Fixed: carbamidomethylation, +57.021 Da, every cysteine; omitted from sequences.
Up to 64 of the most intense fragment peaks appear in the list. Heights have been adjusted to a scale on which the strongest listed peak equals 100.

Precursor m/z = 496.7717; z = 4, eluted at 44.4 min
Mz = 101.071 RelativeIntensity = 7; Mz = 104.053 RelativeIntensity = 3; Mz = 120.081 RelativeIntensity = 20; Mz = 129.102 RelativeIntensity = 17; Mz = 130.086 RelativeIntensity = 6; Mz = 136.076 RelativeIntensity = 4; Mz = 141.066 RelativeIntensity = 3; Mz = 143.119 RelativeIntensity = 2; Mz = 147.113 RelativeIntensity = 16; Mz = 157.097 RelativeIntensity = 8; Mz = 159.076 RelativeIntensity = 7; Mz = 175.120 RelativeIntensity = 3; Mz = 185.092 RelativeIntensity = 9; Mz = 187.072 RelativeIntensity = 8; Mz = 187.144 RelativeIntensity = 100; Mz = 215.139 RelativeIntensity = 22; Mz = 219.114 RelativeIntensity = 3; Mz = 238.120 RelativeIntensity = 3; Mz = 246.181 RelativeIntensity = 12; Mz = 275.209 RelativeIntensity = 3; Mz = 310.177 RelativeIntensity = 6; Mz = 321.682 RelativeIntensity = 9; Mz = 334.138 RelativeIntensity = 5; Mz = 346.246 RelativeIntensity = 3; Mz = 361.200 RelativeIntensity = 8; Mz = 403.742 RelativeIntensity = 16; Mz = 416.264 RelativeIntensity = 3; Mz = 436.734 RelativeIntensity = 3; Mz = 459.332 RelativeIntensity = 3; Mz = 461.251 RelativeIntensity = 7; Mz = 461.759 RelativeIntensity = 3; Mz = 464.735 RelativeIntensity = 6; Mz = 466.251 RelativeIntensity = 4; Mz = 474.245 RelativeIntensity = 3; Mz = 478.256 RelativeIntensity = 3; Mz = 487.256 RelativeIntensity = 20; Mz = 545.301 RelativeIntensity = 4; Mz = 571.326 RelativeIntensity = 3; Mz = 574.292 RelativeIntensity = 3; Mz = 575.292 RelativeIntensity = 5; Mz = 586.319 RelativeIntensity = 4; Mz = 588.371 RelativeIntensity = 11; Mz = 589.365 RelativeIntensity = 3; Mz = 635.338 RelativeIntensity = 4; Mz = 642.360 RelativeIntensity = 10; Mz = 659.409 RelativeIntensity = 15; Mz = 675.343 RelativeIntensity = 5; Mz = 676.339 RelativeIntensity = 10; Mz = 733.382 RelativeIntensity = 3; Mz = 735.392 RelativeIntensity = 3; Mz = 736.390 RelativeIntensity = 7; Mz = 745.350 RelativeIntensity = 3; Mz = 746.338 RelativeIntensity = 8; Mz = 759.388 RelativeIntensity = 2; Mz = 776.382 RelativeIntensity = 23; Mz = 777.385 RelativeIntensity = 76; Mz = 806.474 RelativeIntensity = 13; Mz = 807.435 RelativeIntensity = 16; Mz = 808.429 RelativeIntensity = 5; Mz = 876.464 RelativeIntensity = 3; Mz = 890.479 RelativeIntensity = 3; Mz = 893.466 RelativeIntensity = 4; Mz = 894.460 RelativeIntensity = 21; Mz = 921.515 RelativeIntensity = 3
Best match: KQSGGIMTAKPAATPEIQR - 0.90
Mods: none | Chemical formula: C84H146N26O27S | Error: +0.3 ppm | Explained intensity: 10% | Backbone bonds with an ion: 5 of 18 | Neutral mass: 1983.058 Da
Fragment matches:
175.120 → y1
416.264 → y3
545.301 → y4
642.360 → y5
321.682 → y5^2+
571.326 → b6
120.081 → b2-18^2+
101.071 → immonium Q
104.053 → immonium M

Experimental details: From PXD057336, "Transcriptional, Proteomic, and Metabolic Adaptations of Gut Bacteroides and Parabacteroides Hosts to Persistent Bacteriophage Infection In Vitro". Protein cleavage by trypsin. Instrument used: Orbitrap Exploris 480. Fragmentation used: HCD.